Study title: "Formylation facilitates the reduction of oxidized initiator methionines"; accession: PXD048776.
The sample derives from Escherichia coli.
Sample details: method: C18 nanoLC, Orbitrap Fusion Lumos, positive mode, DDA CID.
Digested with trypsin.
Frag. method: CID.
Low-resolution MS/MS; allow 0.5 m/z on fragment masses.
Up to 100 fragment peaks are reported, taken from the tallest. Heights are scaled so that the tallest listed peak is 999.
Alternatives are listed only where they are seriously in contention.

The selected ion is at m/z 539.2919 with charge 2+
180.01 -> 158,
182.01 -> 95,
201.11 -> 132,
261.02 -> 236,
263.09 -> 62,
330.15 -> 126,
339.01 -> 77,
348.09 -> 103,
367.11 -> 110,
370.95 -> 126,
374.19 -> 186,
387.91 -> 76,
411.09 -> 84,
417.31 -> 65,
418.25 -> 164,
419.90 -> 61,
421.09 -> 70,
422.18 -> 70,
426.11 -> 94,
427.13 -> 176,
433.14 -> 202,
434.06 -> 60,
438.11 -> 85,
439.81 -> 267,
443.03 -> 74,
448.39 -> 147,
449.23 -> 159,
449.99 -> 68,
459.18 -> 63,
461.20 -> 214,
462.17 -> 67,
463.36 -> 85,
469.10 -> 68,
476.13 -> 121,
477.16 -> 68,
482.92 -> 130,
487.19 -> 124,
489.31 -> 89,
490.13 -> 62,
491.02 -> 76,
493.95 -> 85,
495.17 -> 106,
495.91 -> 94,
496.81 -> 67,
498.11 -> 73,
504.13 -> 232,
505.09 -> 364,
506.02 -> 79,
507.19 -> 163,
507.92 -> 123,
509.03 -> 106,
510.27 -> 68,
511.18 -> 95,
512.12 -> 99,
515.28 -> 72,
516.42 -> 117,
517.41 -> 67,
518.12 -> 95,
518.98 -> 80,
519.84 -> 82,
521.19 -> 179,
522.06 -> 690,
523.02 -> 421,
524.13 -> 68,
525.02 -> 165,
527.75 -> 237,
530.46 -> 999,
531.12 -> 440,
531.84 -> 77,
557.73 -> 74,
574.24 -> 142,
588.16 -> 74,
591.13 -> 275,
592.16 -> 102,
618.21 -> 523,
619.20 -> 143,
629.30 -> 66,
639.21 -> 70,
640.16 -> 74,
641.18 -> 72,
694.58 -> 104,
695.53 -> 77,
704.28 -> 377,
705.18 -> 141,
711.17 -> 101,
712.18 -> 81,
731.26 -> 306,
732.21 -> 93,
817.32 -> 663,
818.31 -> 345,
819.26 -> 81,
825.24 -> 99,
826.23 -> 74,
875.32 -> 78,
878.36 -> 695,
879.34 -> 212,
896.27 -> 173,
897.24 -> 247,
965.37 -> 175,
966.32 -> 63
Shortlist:
1. LM(ox)IIDW(ox)VR, 60%
2. something else, 40%
Precursor neutral mass: 1076.569 Da
Identified fragments: 261.02 (b2); 374.19 (b3); 469.10 (b4-H2O); 476.13 (y3); 482.92 (y7^2+); 487.19 (b4); 530.46 (prec-H2O^2+); 531.12 (prec-NH3^2+); 591.13 (y4); 592.16 (y4 iso1); 704.28 (y5); 705.18 (y5 iso1); 817.32 (y6); 818.31 (y6 iso1)